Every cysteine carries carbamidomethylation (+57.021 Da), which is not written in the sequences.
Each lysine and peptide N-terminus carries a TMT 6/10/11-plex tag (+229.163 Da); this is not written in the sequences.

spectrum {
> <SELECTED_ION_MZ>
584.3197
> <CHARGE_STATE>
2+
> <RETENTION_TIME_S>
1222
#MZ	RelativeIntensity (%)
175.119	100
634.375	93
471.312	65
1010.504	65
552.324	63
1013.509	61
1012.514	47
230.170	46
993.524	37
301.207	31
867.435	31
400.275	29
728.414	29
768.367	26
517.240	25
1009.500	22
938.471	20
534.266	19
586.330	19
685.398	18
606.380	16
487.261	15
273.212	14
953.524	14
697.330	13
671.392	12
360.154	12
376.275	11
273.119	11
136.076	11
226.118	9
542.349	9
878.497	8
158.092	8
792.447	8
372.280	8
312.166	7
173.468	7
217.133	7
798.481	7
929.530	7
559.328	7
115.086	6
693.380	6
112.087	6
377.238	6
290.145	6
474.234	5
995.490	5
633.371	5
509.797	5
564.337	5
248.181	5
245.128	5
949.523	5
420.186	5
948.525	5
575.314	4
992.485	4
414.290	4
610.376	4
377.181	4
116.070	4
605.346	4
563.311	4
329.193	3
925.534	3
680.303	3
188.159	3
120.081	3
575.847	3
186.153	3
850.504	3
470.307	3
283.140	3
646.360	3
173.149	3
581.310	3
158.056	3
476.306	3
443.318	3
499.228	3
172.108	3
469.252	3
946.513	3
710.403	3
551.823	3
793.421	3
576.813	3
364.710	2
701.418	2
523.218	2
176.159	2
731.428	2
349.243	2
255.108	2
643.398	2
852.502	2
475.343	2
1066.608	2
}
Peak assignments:
175.119: y1
290.145: y2
534.266: y4
697.330: y5
768.367: y6
867.435: y7
301.207: b1
400.275: b2
471.312: b3
634.375: b4
731.428: b5
878.497: b6
993.524: b7
158.092: y1-NH3
273.119: y2-NH3
420.186: y3-NH3
517.240: y4-NH3
680.303: y5-NH3
273.212: a1
372.280: a2
443.318: a3
606.380: a4
850.504: a6
575.314: p-H2O²⁺
217.133: int. PF-CO
245.128: int. PF
360.154: int. PFD
523.218: int. YPFD
112.087: Imm-R-NH3
120.081: Imm-F
136.076: Imm-Y
230.170: intact tag
Matches:
- AVAYPFDR (0.99)
Modifications: only the fixed ones
Molecular formula: C52[13C]4H83N12[15N]O14
Calculated monoisotopic mass: 1166.6287 Da
Mass error: -3.3 ppm
Explained intensity: 51%
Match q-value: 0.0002
From protein: Serine-threonine kinase receptor-associated protein (CTHT_0004040, G0RZS7)
Residues: 110-117
Taxon: Chaetomium thermophilum
Measured neutral mass: 1166.625 Da
Another precursor seems to contribute: ALQEGPQIVVGTPGR, 3+, precursor 584.34. Ions: y3 329.193, b2 414.290, y5 487.261, b3 542.349, y6 586.330, b4 671.392, y7 685.398, b5 728.414, y8 798.481, b7 953.524, b8 1066.608

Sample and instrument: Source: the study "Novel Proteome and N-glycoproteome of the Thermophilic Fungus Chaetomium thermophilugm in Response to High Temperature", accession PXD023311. The sample originates from Thermochaetoides thermophila. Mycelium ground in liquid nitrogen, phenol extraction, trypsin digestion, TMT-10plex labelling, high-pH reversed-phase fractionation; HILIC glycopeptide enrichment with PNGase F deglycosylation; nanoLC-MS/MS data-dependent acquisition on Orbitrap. The sample: strain: CGMCC 3.17990; material: mycelium; medium: CCM medium; time: 3 days growth; temperature: 30, 50 and 55 °C mixed in one TMT set; fraction: 9. The protein sample was treated with trypsin for digestion. Spectra were recorded on Q Exactive Plus using HCD fragmentation.